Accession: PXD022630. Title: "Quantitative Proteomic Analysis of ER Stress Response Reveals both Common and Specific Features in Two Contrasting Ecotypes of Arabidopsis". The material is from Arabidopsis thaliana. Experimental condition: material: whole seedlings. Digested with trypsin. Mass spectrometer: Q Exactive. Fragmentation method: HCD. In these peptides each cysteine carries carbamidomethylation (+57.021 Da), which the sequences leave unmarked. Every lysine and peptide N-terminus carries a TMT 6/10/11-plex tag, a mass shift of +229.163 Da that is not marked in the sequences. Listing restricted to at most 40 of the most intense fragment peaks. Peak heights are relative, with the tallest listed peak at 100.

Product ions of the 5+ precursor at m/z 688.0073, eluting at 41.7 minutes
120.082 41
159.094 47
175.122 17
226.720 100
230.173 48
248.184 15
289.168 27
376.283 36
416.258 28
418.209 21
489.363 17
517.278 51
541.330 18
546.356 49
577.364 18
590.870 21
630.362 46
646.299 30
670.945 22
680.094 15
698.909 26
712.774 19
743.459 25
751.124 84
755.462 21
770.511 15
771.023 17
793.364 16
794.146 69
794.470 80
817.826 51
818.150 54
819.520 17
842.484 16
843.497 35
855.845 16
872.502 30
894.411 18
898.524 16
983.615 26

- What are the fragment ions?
  751.124 -> b14+++, 794.470 -> b15+++ isotope, 794.146 -> b15+++, 818.150 -> b16+++ isotope, 517.278 -> y4, 817.826 -> b16+++, 546.356 -> b8+++, 230.173 -> intact tag, 630.362 -> y5, 872.502 -> y7, 416.258 -> b3++, 289.168 -> y2, 743.459 -> y6, 590.870 -> b6++, 418.209 -> y3, 712.774 -> b13+++, 541.330 -> b5++, 175.122 -> y1, 898.524 -> b18+++

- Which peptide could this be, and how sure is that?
  KEDLHVVKPTTTVDEALELLVENR
Assignment confidence: 98%
Close rivals: none

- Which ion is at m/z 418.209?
  m/z 418.209, ion y3, the last 3 residues (ENR), charge 1+.

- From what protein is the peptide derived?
  CBS domain-containing protein CBSX1, chloroplastic (CBSX1, O23193), residues 84 to 107; number of other genes with the same peptide: 3.

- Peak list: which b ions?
  b3, b5, b6, b8, b13, b14, b15, b16 and b18.